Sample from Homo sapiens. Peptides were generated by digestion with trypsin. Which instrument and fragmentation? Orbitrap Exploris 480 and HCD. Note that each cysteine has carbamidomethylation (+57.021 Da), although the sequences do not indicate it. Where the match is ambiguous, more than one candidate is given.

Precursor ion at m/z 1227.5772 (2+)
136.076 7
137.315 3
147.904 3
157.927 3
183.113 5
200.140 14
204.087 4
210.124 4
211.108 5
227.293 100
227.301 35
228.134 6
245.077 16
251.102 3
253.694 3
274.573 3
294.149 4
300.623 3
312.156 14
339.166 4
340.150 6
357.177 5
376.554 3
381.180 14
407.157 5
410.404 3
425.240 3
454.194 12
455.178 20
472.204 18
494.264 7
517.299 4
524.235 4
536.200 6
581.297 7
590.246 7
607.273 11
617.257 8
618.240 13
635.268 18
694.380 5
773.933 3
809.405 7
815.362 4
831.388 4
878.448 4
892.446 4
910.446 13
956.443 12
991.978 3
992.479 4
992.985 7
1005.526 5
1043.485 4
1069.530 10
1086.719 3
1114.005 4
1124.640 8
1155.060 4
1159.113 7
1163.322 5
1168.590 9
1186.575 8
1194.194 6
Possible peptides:
- QVEDYPVDLYYLM[Oxidation]DLSLSM[Oxidation]K | 99%
PTMs: oxidation on M13 and oxidation on M19
Calculated mass: 2453.1382 Da
Precursor error: +0.7 ppm
Cleavages seen: 13 of 19
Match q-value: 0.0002
Source protein: Integrin beta-5 (ITGB5, P18084)
Residues: 132-151
Neutral mass: 2453.140 Da
Residues the ladder does not order: Q1-V2, P6-V7, D8-Y11, M19-K20
Peak annotations:
* 136.08 = imm Y
* 200.14 = a2
* 210.12 = b2-H2O
* 211.11 = b2-NH3
* 228.13 = b2
* 245.08 = internal-ED
* 294.15 = y2
* 312.16 = internal-PVD
* 339.17 = b3-H2O
* 340.15 = b3-NH3
* 357.18 = b3
* 381.18 = y3
* 425.24 = internal-PVDL
* 454.19 = b4-H2O
* 455.18 = b4-NH3
* 472.20 = b4
* 494.26 = y4
* 517.30 = y5-CH4SO
* 581.30 = y5
* 607.27 = a5
* 617.26 = b5-H2O
* 618.24 = b5-NH3
* 635.27 = b5
* 694.38 = y6
* 809.41 = y7
* 831.39 = b7
* 878.45 = y15-CH4SO 2+
* 892.45 = y8-CH4SO
* 910.45 = y15 2+
* 956.44 = y8
* 991.98 = y16 2+
* 992.48 = y16 2+ iso1
* 992.99 = y16 2+ iso2
* 1005.53 = y9-CH4SO
* 1069.53 = y9
* 1114.01 = y18 2+
* 1168.59 = y10-CH4SO